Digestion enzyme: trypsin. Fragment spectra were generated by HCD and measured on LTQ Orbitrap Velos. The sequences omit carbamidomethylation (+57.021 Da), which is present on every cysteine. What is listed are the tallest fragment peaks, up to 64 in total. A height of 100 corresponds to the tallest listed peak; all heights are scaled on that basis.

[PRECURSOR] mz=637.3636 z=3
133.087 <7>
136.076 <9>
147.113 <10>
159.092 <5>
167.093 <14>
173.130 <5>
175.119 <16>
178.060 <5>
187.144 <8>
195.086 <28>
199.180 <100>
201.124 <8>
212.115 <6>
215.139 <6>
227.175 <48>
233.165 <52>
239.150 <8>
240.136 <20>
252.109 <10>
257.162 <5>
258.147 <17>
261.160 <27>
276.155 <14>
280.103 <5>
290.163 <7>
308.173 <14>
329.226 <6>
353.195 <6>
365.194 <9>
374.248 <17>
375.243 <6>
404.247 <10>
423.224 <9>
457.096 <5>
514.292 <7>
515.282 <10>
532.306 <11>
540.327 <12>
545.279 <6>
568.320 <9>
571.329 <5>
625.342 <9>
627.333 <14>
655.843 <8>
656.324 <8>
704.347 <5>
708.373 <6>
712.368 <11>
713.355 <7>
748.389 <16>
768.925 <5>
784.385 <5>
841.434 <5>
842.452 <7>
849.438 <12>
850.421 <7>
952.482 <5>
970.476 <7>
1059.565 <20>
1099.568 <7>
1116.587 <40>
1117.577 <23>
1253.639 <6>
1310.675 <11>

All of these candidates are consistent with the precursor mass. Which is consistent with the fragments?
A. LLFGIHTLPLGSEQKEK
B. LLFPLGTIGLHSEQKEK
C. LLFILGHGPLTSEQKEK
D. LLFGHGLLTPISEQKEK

The answer is C. Ion types: b and y; matched: 9 for A, 9 for B, 17 for C and 12 for D.

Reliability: firm
What each peak is:
199.180 a2+
233.165 internal-LF-CO
227.175 b2+
1116.587 y10+
195.086 internal-GH
261.160 internal-LF
1059.565 y9+
374.248 b3+
258.147 y2-H2O+
748.389 y6+
627.333 y11++
276.155 y2+
308.173 internal-LGH
167.093 internal-GH-CO
849.438 y7+
712.368 y13++
1310.675 y12+
532.306 y4+
515.282 y4-NH3+
147.113 y1+
404.247 y3+
252.109 internal-GHG
365.194 internal-LGHG
656.324 internal-PLTSEQ
187.144 internal-LT-CO
655.843 y12++
514.292 y4-H2O+
1099.568 y10-NH3+
842.452 y15++
1253.639 y11+
215.139 internal-LT
768.925 y14++
257.162 internal-QK